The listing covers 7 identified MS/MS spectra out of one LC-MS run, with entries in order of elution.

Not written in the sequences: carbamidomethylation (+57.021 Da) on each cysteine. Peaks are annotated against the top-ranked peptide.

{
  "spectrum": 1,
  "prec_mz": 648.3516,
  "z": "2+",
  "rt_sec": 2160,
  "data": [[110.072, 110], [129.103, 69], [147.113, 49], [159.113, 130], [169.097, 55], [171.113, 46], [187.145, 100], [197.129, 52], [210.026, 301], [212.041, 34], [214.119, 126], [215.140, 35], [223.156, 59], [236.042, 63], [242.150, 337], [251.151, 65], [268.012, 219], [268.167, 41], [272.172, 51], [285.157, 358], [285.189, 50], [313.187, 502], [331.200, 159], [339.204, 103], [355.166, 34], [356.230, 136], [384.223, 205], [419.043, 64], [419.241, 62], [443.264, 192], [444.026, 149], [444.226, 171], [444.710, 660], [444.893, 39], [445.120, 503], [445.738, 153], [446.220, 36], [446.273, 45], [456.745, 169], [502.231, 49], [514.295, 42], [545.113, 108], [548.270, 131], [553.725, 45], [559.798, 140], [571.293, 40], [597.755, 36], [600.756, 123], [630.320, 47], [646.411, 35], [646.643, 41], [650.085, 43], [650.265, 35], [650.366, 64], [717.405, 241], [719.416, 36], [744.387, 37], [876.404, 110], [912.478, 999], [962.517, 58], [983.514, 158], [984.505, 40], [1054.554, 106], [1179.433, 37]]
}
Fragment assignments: 147.113 -> y1 +K, 443.264 -> y4 +PQA, 514.295 -> y5 +A, 744.387 -> y7 +TE, 912.478 -> y9 +PA, 456.745 -> y9²⁺, 983.514 -> y10 +A, 1054.554 -> y11 +A, 242.150 -> b3 +AAV, 313.187 -> b4 +A, 384.223 -> b5 +A, 129.103 -> y1-H2O, 356.230 -> a5, 339.204 -> int. VAAP
Candidate: AAVAAPATEAPQAK
Confidence: 99%
Other contenders: none found
Calculated monoisotopic mass: 1294.6881 Da | Precursor neutral mass: 1294.689 Da | Termini: one end was not made by the enzyme

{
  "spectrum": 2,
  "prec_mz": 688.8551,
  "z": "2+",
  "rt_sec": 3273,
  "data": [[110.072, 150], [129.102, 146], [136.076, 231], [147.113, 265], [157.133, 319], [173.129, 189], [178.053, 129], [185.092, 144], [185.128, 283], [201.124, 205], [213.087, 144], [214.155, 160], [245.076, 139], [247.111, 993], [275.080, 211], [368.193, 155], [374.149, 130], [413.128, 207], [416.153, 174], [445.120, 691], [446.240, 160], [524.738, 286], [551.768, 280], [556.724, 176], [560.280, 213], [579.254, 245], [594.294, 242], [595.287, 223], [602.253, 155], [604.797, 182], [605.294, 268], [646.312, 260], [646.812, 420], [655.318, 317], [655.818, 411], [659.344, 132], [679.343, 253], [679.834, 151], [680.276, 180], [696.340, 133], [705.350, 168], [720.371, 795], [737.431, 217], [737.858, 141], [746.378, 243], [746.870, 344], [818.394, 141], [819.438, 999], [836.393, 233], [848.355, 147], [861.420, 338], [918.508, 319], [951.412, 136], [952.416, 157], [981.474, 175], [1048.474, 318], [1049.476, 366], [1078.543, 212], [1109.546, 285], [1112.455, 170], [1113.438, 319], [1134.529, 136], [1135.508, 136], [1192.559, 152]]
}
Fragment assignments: 147.113 -> y1 +K, 720.371 -> y7, 819.438 -> y8 +V, 918.508 -> y9 +V, 1078.543 -> y10 +C, 185.128 -> b2 +AL, 129.102 -> y1-H2O, 157.133 -> a2, 374.149 -> int. NCV
Candidate: ALNCVVGSQGMLK
Confidence: 99%
Other contenders: none found
Calculated monoisotopic mass: 1375.6952 Da | Precursor neutral mass: 1375.696 Da | Termini: one end was not made by the enzyme

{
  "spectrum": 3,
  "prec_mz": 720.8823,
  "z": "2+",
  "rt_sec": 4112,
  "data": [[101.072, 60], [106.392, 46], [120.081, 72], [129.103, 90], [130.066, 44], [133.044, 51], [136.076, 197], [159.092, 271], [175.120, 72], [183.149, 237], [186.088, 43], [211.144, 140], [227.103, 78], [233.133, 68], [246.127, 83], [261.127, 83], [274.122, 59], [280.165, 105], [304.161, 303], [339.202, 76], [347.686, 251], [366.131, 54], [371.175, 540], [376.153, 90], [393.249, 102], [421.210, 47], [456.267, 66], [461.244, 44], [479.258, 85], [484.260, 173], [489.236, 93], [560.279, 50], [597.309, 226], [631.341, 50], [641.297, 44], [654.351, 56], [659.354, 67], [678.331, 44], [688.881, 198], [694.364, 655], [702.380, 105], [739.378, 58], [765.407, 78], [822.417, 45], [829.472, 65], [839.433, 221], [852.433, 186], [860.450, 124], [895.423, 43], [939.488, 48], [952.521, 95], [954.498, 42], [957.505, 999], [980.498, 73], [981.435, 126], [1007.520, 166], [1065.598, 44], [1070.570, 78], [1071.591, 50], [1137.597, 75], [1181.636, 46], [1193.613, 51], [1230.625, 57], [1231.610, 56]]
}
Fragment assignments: 175.120 -> y1 +R, 304.161 -> y2 +E, 631.341 -> y5 +VID, 702.380 -> y6 +A, 839.433 -> y7 +H, 952.521 -> y8 +I, 1065.598 -> y9 +I, 261.127 -> b2 +M(ox)L, 376.153 -> b3 +D, 489.236 -> b4 +I, 739.378 -> b6 +IH, 1137.597 -> b10, 822.417 -> y7-NH3, 233.133 -> a2, 461.244 -> a4, 688.881 -> precursor-CH4SO²⁺
Candidate: M(ox)LDIIHAVIDER
Confidence: 99%
Other contenders: none found
Calculated monoisotopic mass: 1439.7443 Da | Precursor neutral mass: 1439.750 Da | Termini: one end was not made by the enzyme

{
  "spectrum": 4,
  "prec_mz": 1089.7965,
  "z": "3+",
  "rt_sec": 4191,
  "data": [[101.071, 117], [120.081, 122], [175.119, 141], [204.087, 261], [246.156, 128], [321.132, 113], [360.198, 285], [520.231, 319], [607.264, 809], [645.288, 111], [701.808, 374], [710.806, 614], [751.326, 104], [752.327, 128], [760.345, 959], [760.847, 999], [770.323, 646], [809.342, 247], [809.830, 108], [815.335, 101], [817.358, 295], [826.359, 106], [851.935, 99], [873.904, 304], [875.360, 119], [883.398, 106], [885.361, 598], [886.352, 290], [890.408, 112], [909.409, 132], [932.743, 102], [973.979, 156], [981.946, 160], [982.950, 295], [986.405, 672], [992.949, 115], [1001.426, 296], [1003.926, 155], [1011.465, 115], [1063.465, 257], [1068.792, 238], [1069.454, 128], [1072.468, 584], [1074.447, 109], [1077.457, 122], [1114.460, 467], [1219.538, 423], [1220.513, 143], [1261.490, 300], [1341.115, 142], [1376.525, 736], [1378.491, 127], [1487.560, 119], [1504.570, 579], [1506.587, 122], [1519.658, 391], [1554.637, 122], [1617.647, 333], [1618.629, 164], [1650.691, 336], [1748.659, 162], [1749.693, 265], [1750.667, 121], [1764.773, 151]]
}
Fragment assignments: 175.119 -> y1 +R, 246.156 -> y2 +A, 360.198 -> y3 +N, 520.231 -> y4 +C, 607.264 -> y5 +S, 770.323 -> y6 +Y, 885.361 -> y7 +D, 986.405 -> y8 +T, 1114.460 -> y9 +Q, 1261.490 -> y10 +M(ox), 1376.525 -> y11 +D, 1504.570 -> y12 +Q, 1617.647 -> y13 +L, 809.342 -> y13²⁺, 909.409 -> b9, 1072.468 -> b10 +Y, 1219.538 -> b11 +F, 710.806 -> b13²⁺ +SN, 1519.658 -> b14 +V, 760.345 -> b14²⁺, 1650.691 -> b15 +M, 1077.457 -> b19²⁺, 752.327 -> y6-H2O, 1487.560 -> y12-NH3, 645.288 -> b12-NH3²⁺, 701.808 -> b13-H2O²⁺, 751.326 -> b14-H2O²⁺, 817.358 -> b15-NH3²⁺, 873.904 -> b16-NH3²⁺, 101.071 -> Q immonium, 120.081 -> F immonium, 760.847 -> b14²⁺+i
Candidate: VSQGHN(deam)GDLYFSNVMLQDM(ox)QTDYSCNAR
Confidence: 95%
Other contenders: none found
Calculated monoisotopic mass: 3266.3703 Da | Precursor neutral mass: 3266.368 Da

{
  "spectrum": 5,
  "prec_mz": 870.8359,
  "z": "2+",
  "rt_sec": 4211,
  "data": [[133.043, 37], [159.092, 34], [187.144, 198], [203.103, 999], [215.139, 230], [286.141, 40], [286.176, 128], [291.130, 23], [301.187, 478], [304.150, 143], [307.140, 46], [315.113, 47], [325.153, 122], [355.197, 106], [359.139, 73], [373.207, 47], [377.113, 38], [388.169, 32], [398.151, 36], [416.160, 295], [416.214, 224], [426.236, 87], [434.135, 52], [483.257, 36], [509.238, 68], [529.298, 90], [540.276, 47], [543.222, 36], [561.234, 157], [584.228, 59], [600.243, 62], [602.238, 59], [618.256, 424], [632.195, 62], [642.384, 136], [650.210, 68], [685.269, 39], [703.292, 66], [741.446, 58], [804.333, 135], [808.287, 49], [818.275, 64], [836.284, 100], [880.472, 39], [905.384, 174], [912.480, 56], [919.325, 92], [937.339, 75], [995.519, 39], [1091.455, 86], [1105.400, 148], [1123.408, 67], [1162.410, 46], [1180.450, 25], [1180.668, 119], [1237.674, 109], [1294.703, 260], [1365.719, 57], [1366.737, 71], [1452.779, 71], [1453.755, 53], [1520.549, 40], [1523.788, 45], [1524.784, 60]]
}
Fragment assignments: 203.103 -> y2 +PS, 304.150 -> y3 +T, 561.234 -> y5 +PC, 618.256 -> y6 +G, 804.333 -> y7 +W, 905.384 -> y8 +T, 1091.455 -> y9 +W, 434.135 -> b4, 650.210 -> b6 +SE, 836.284 -> b7 +W, 937.339 -> b8 +T, 1123.408 -> b9 +W, 1180.450 -> b10 +G, 286.141 -> y3-H2O, 543.222 -> y5-H2O, 600.243 -> y6-H2O, 632.195 -> b6-H2O, 818.275 -> b7-H2O, 919.325 -> b8-H2O, 1105.400 -> b9-H2O, 1520.549 -> b13-H2O, 315.113 -> int. GPC, 359.139 -> int. PCT, 377.113 -> int. SEC, 416.160 -> int. GPCT, 133.043 -> C(cam) immonium, 159.092 -> W immonium
Candidate: GSECSEWTWGPCTPS
Confidence: 99%
Other contenders: none found
Calculated monoisotopic mass: 1739.6556 Da | Precursor neutral mass: 1739.657 Da | Termini: one end was not made by the enzyme

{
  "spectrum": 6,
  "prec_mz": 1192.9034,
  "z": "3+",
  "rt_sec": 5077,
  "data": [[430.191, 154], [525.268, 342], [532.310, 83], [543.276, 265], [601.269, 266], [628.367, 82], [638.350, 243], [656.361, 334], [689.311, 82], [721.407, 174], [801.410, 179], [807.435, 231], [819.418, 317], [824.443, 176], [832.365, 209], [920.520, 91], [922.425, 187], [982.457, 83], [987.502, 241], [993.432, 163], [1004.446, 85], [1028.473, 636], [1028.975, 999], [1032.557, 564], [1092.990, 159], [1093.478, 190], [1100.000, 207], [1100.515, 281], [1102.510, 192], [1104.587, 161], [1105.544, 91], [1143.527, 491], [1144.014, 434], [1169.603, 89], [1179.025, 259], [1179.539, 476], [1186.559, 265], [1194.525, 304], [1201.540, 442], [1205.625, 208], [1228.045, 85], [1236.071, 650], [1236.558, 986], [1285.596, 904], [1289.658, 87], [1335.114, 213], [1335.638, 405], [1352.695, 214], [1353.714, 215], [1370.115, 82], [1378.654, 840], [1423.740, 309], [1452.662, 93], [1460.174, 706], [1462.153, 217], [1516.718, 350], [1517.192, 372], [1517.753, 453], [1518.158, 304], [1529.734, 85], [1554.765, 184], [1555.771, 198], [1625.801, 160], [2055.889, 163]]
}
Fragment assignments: 721.407 -> y7, 1032.557 -> y10 +PVD, 1169.603 -> y11 +H, 922.425 -> y17²⁺, 1028.473 -> y19²⁺ +PD, 1092.990 -> y20²⁺ +E, 1143.527 -> y21²⁺ +T, 1179.025 -> y22²⁺ +A, 1236.071 -> y23²⁺ +N, 1285.596 -> y24²⁺ +V, 1335.114 -> y25²⁺ +V, 1378.654 -> y26²⁺ +S, 1460.174 -> y27²⁺ +Y, 1516.718 -> y28²⁺ +L, 430.191 -> b5, 543.276 -> b6 +L, 656.361 -> b7 +L, 819.418 -> b8 +Y, 1104.587 -> b11 +SVV, 1289.658 -> b13 +NA, 1370.115 -> b26²⁺, 525.268 -> b6-H2O, 638.350 -> b7-H2O, 801.410 -> b8-H2O, 987.502 -> b10-H2O, 628.367 -> a7, 1186.559 -> precursor-NH3³⁺, 1028.975 -> y19²⁺+i
Candidate: LGDGSLLYSVVNATEPDADEEETHPVDLSSLSSK via the M+2 peak
Confidence: 90%
Other contenders: none found
Calculated monoisotopic mass: 3573.6846 Da | Precursor neutral mass: 3575.688 Da (M+2 peak)

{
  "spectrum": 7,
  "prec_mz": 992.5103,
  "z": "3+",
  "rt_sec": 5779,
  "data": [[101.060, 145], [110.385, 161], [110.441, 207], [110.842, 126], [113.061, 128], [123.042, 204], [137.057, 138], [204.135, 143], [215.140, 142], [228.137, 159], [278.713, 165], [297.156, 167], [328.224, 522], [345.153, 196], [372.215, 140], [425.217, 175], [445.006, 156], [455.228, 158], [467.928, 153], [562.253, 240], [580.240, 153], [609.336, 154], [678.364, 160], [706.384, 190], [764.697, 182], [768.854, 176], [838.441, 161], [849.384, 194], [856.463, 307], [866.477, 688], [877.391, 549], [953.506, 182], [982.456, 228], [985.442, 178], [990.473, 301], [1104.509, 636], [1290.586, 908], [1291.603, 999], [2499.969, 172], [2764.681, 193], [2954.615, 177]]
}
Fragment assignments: 204.135 -> y2 +GK, 562.253 -> y5 +DQD, 877.391 -> y8 +SDI, 990.473 -> y9 +L, 1104.509 -> y10 +N, 1290.586 -> y11 +W, 215.140 -> b2 +TI, 328.224 -> b3 +L, 856.463 -> b8-H2O, 953.506 -> b9-H2O, 297.156 -> int. PQA, 425.217 -> int. PQAQ, 609.336 -> int. PQAQLA
Candidate: TILMQSSLPQAQLASIWNLSDIDQDGK via the M+3 peak
Confidence: 90%
Other contenders: none found
Calculated monoisotopic mass: 2971.4961 Da | Precursor neutral mass: 2974.509 Da (M+3 peak)

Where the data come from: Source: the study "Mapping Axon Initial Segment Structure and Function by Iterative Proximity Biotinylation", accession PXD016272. Sample species: Rattus norvegicus. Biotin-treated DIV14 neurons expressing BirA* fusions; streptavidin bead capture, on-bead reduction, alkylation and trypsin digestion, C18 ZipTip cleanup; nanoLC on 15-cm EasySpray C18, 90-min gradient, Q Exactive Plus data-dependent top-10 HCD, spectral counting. Conditions of this sample: strain: Sprague-Dawley; material: primary hippocampal neurons; extract: streptavidin pull-down of biotinylated proteins. Proteins were proteolysed with trypsin. Tandem mass spectra were obtained by HCD.